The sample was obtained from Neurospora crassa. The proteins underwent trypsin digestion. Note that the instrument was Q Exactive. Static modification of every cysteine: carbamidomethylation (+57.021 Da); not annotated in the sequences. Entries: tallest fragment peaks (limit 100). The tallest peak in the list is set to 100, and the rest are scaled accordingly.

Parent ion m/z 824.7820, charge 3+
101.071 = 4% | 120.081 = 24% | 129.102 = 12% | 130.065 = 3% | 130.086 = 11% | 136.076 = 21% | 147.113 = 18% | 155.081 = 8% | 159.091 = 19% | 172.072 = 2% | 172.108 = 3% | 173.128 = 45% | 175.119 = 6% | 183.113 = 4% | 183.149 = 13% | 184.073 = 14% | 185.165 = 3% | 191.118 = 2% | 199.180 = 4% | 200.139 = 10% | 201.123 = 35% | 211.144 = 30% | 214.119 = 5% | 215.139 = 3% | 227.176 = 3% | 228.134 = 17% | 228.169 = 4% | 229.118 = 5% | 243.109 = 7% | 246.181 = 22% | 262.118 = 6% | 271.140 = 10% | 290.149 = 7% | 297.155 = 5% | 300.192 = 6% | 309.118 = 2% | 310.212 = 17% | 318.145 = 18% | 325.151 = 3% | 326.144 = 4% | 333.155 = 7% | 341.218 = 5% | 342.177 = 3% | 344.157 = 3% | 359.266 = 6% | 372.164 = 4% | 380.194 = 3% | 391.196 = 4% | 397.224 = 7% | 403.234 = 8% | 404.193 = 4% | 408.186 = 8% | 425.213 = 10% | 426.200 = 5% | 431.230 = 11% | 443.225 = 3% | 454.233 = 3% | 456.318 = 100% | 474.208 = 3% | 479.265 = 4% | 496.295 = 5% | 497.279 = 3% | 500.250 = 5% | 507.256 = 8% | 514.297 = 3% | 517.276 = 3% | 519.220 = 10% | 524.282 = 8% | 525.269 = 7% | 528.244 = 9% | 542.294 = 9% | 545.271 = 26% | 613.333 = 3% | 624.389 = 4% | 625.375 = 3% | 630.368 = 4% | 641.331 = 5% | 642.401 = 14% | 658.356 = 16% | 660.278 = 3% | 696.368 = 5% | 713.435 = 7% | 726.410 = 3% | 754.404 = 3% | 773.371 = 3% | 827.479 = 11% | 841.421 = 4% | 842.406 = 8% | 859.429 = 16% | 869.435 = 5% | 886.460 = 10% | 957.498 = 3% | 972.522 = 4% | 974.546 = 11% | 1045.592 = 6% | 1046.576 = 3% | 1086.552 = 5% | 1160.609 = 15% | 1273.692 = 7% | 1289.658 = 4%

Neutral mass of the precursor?
By the relation M = (m/z − 1.00728) × 3, M is 2471.324 Da.

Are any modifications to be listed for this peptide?
No.

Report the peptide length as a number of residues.
Residues: 23.

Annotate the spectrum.
m/z 456.32: y4
m/z 173.13: a2
m/z 201.12: b2
m/z 211.14: internal PL
m/z 545.27: internal PGYIN
m/z 120.08: imm(F)
m/z 246.18: y2
m/z 136.08: imm(Y)
m/z 159.09: imm(W)
m/z 147.11: y1
m/z 318.15: internal PGY
m/z 228.13: internal IN
m/z 310.21: internal PLV
m/z 859.43: b9
m/z 658.36: internal PGYINL
m/z 1160.61: y10
m/z 642.40: y5
m/z 183.15: internal PL-28
m/z 129.10: y1-18
m/z 827.48: y7
m/z 130.09: y1-17
m/z 431.23: internal PGYI
m/z 974.55: y8
m/z 271.14: internal VNG
m/z 200.14: internal IN-28
m/z 542.29: b6
m/z 524.28: b6-18
m/z 155.08: internal PG
m/z 842.41: b9-17
m/z 333.16: internal AFN
m/z 525.27: b6-17
m/z 713.44: y6
m/z 1273.69: y11
m/z 243.11: internal NGA
m/z 397.22: internal WPL
m/z 1045.59: y9
m/z 262.12: internal FN
m/z 359.27: y3
m/z 300.19: b3
m/z 496.30: internal WPLV
m/z 341.22: internal INL
m/z 696.37: b8
m/z 1086.55: b11
m/z 214.12: internal VN
m/z 229.12: internal LD
m/z 183.11: b2-18
m/z 404.19: internal AFNA
m/z 479.27: y8-17^2+
m/z 391.20: internal YIN
m/z 372.16: internal NAW
m/z 199.18: internal LL-28
m/z 972.52: b10
m/z 841.42: b9-18
m/z 228.17: y2-18
m/z 342.18: internal VNGA
m/z 625.38: y5-17
m/z 227.18: internal LL
m/z 454.23: b5-17
m/z 514.30: a6
m/z 172.07: internal NG

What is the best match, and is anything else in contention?
TVVNGAPGYINLLDAFNAWPLVK, probability 99%

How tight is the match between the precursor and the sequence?
The calculated m/z equals 824.7810; accordingly, the error equals +1.2 ppm.

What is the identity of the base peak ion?
m/z 456.318 is identified as y4, representing the last 4 residues (PLVK), charge 1+.